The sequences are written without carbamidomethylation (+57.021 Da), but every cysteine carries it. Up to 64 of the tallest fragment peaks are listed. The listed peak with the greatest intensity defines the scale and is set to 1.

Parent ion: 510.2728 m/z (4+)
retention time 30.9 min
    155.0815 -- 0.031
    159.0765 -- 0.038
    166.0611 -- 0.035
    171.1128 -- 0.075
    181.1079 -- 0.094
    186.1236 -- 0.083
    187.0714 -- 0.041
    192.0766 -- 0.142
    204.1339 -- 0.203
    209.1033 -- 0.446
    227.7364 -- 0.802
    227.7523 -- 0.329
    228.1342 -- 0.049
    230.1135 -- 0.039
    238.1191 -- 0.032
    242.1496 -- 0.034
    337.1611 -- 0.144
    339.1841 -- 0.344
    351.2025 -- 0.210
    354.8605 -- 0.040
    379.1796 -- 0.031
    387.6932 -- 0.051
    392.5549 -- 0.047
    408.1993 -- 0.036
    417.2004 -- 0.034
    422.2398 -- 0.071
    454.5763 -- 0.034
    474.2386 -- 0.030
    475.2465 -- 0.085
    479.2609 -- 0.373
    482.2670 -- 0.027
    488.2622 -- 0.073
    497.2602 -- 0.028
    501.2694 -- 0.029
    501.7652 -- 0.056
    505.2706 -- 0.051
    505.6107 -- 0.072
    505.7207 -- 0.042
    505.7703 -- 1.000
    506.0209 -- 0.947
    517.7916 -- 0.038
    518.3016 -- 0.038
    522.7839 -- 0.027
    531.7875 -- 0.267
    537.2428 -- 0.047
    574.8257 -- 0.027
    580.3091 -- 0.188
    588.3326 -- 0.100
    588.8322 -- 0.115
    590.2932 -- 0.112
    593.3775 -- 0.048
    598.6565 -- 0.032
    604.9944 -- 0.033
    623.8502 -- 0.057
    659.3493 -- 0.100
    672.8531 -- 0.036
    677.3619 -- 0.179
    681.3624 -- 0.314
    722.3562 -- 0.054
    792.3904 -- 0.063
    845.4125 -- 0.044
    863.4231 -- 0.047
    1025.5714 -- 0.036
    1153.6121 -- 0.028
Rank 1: AHQAEGKVQLLADPTGAFGK (secure, 99%)
Modified residues: none
Molecular formula: C90H144N26O28
Share of listed intensity explained: 72%
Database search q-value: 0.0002
Order not shown by the fragments: A1-H2, G6-K7, V8-Q9, G19-K20
Fragment matches: internal-TG at 159.08, a2 at 181.11, y2-H2O at 186.12, internal-EG at 187.07, y2 at 204.13, b2 at 209.10, internal-VQ at 228.13, internal-TGA at 230.11, internal-QL at 242.15, b3 at 337.16, y7++ at 339.18, y3 at 351.20, b10+++ at 354.86, y8-H2O++ at 387.69, b11+++ at 392.55, b4 at 408.20, y4 at 422.24, b13+++ at 454.58, b9++ at 475.25, y5 at 479.26, prec-H2O++++ at 505.77, prec-NH3++++ at 506.02, b10-H2O++ at 522.78, b10++ at 531.79, b5 at 537.24, y6 at 580.31, b11++ at 588.33, b11++ isotope at 588.83, b12++ at 623.85, y7-H2O at 659.35, b13-NH3++ at 672.85, y7 at 677.36, b13++ at 681.36, b7 at 722.36, y8 at 792.39, y9-H2O at 845.41, y9 at 863.42

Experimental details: The proteins underwent trypsin digestion. Fragmentation was done with HCD.